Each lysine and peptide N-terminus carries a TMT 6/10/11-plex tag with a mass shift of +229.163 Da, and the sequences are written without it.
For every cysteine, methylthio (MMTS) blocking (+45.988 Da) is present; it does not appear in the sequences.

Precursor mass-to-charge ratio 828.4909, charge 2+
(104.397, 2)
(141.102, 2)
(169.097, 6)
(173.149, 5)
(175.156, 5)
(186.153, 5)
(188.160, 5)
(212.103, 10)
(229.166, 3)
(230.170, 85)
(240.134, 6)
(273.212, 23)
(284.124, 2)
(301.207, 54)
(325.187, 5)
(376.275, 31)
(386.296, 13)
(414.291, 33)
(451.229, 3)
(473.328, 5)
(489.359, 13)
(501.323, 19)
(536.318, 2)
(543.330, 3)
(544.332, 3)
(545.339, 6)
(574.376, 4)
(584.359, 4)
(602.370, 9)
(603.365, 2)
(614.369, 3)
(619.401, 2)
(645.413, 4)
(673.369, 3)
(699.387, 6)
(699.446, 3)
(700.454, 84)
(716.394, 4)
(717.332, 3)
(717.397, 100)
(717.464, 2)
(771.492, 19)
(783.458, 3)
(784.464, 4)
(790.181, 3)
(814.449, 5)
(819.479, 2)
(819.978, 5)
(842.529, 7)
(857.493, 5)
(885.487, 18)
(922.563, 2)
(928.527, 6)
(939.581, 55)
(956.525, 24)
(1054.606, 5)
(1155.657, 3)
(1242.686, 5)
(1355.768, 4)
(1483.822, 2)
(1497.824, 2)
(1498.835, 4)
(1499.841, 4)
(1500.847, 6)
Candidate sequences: {"ALSTDPAAPNLK": "very strong, 99%"}
Calculated mass: 1654.9660 Da | Cleavages seen: 10 of 11 | Source protein: Talin 1 (TLN1, G1SYV9) | Position in protein: 1338-1349 | Taxon: Oryctolagus cuniculus | Order taken from the database: P9-N10
Matched peaks: y1+ at 376.275; y2+ at 489.359; y4+ at 700.454; y5+ at 771.492; y6+ at 842.529; y7+ at 939.581; y8+ at 1054.606; y9+ at 1155.657; y10+ at 1242.686; y11+ at 1355.768; b1+ at 301.207; b2+ at 414.291; b3+ at 501.323; b4+ at 602.370; b5+ at 717.397; b6+ at 814.449; b7+ at 885.487; b8+ at 956.525; y7-NH3+ at 922.563; b4-H2O+ at 584.359; b5-H2O+ at 699.387; a1+ at 273.212; a2+ at 386.296; a3+ at 473.328; a4+ at 574.376; a7+ at 857.493; a8+ at 928.527; p-H2O++ at 819.479; p-NH3++ at 819.978; internal-PA-CO at 141.102; internal-PA at 169.097; internal-PN at 212.103; internal-PAA at 240.134; internal-DPA at 284.124; internal-PNL at 325.187; internal-PAAPN at 451.229; tag ion at 230.170

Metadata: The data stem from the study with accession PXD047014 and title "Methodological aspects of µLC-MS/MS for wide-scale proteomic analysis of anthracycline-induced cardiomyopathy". The specimen is from Oryctolagus cuniculus. The digestion used trypsin. Spectra were recorded on Q Exactive using HCD fragmentation.